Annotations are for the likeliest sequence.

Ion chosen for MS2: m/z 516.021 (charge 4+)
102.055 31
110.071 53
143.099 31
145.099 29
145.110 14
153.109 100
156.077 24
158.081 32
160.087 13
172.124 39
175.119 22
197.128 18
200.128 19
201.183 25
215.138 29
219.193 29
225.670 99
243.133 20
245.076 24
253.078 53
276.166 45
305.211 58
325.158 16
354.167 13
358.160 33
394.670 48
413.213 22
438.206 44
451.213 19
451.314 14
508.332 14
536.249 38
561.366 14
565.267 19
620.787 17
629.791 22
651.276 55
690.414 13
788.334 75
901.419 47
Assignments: 788.334 is y6, 305.211 is cleaved tag, 651.276 is y5, 110.071 is imm H, 394.670 is y6(2+), 901.419 is y7, 276.166 is y2, 536.249 is y4, 358.160 is internal LED, 102.055 is imm E, 175.119 is y1, 629.791 is y10(2+), 565.267 is y9(2+), 451.213 is y7(2+), 620.787 is y10-H2O(2+), 561.366 is b2, 690.414 is b3
Hits:
  K[iTRAQ8plex]QELEDILHDMETR 98%
Monoisotopic mass: 2060.0515 Da
Explained intensity: 46%
Source protein: Putative myosin heavy chain, non-muscle-like (C7M84_023302, A0A3R7MQU7)
Protein positions: 446-459
Species: Penaeus vannamei
Order not fixed by the main ion series: K1-Q2, D6-I7, M11-E12

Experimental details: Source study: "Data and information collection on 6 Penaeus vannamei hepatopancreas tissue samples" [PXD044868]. Sample: Penaeus vannamei. The sample: material: hepatopancreas; treatment: white spot syndrome virus infection; time: 12 h post infection. Cleaved with trypsin. The instrument used was Q Exactive HF.